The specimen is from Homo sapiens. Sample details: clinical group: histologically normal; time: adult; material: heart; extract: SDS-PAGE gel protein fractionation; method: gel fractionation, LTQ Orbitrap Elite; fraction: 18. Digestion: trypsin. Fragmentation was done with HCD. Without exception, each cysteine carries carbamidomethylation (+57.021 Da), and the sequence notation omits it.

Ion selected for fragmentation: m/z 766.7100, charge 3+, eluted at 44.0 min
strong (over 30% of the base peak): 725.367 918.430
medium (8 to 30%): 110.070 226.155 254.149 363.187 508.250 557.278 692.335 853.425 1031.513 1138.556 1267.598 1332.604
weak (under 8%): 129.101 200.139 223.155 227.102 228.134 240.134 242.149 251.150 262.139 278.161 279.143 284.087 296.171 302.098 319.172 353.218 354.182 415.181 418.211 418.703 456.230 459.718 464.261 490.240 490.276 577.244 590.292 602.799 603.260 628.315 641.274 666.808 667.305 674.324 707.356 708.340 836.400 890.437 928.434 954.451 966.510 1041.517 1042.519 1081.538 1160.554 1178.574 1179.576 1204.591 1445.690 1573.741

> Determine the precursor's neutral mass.
Neutral mass: 2297.108 Da; formula: (m/z − 1.00728) × 3.

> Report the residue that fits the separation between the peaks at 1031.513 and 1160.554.
The peaks are 129.041 apart, matching glutamate (E) with residue mass 129.043.

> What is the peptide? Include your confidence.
{"(ac)-PRPDPSPEIEGDLQPATHGSR": "near certain, 99%"}

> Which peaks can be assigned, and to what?
imm(H)	110.070
internal-PE	227.102
internal-LQ	242.149
b2-H2O	278.161
y5 2+	279.143
internal-EGD-H2O	284.087
b2	296.171
internal-EGD	302.098
y3	319.172
y7-H2O 2+	354.182
y7 2+	363.187
internal-IEGD	415.181
y8-H2O 2+	418.211
y8-NH3 2+	418.703
y4	456.230
b8 2+	459.718
b4-H2O	490.240
b4	508.250
y5	557.278
y6	628.315
internal-PEIEGD	641.274
b12 2+	666.808
b12 2+ M+1	667.305
b6-H2O	674.324
b6	692.335
y7-H2O	707.356
y7-NH3	708.340
y7	725.367
y8-NH3	836.400
y8	853.425
a8	890.437
b8	918.430
y9	966.510
b9	1031.513
y10	1081.538
y11	1138.556
b10	1160.554
y12	1267.598
b12	1332.604
b13	1445.690
b14	1573.741

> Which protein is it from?
NADH dehydrogenase [ubiquinone] 1 alpha subcomplex subunit 8 (NDUFA8, P51970), residues 146 to 166.

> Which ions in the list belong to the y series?
y3, y4, y5, y6, y7, y8, y9, y10, y11 and y12.

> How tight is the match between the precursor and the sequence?
Calculation gives m/z 766.7085, hence an error of +2.0 ppm.

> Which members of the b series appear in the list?
b2, b4, b6, b8, b9, b10, b12, b13 and b14.